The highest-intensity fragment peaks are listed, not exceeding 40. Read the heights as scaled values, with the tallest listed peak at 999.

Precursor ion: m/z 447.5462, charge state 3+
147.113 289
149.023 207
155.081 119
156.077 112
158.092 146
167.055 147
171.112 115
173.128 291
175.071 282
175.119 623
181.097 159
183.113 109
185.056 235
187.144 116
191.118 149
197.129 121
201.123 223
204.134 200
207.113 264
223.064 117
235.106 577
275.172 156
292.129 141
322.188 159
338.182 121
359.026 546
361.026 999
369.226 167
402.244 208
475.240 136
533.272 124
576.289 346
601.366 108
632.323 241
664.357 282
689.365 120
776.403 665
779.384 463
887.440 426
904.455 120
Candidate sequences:
* DSAYQSITHYR [99%]
Modifications: none
Calculated mass: 1339.6157 Da
Bonds covered: 7 of 10
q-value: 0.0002
From protein: Emerin (EMD, P50402)
Position in protein: 158-168
Measured neutral mass: 1339.617 Da
Annotated peaks: {"158.092": "y1-NH3", "175.071": "a2", "175.119": "y1", "185.056": "b2-H2O", "338.182": "y2", "475.240": "y3", "576.289": "y4", "689.365": "y5", "776.403": "y6", "887.440": "y7-NH3", "904.455": "y7"}

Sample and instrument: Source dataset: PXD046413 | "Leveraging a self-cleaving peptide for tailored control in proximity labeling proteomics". Organism(s): Homo sapiens. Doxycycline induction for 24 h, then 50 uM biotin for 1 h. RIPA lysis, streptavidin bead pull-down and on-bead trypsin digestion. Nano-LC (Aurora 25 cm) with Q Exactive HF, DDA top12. Proteins were subjected to digestion with trypsin. Analysis was carried out on Q Exactive HF. The peak lists were processed by MaxQuant, which moves fragments of known charge to their 1+ m/z.